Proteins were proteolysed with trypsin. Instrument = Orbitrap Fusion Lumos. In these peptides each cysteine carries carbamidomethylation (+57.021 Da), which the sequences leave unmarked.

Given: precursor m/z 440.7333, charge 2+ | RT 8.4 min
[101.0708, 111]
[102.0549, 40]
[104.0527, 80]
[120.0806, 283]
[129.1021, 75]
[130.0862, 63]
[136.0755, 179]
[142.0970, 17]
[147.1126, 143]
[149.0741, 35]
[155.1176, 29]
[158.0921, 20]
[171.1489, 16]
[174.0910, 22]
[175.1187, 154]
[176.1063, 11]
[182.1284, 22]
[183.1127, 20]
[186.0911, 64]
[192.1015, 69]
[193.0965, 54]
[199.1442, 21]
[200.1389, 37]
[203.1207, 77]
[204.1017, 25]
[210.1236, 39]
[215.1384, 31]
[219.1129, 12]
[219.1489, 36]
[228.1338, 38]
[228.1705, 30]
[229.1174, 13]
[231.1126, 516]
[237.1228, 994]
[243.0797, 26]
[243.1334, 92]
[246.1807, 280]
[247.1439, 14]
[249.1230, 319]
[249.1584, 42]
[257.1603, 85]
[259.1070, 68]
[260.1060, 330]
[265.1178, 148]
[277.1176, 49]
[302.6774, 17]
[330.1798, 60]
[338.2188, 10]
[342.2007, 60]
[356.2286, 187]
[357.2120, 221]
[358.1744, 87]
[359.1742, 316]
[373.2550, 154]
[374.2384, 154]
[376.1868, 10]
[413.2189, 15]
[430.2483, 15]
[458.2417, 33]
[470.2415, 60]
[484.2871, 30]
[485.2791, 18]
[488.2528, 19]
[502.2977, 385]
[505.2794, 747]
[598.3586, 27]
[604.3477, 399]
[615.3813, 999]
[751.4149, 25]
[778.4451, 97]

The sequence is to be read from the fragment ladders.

Precursor record: m/z 440.7333 | charge 2+ | neutral mass 879.452 Da.

From a start of water plus a proton (19.018), the y ions read from the C-terminal end:
y1 147.1126: +128.0948 = K
y2 246.1807: +99.0681 = V
y3 374.2384: +128.0577 = Q
y4 505.2794: +131.0410 = M
y5 604.3477: +99.0683 = V
y6 751.4149: +147.0672 = F
Going from the last y ion to the whole peptide (MH+): 129.04 = E

b ions: N-terminus first, starting mass one proton (1.007):
b2 277.1176: +276.1103 = a gap, perhaps E + F
b3 376.1868: +99.0692 = V

Sequence matched: EFVMQVK (theoretical mass 879.452 Da).

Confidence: high, 99%
Interpreted peaks: 147.1126 y1+; 246.1807 y2+; 374.2384 y3+; 505.2794 y4+; 604.3477 y5+; 302.6774 y5++; 751.4149 y6+; 277.1176 b2+; 376.1868 b3+; 129.1021 y1-H2O+; 130.0862 y1-NH3+; 228.1705 y2-H2O+; 356.2286 y3-H2O+; 357.2120 y3-NH3+; 488.2528 y4-NH3+; 259.1070 b2-H2O+; 358.1744 b3-H2O+; 102.0549 a1+; 249.1230 a2+; 359.1742 int. VMQ; 458.2417 int. VMQV; 101.0708 imm Q; 104.0527 imm M; 120.0806 imm F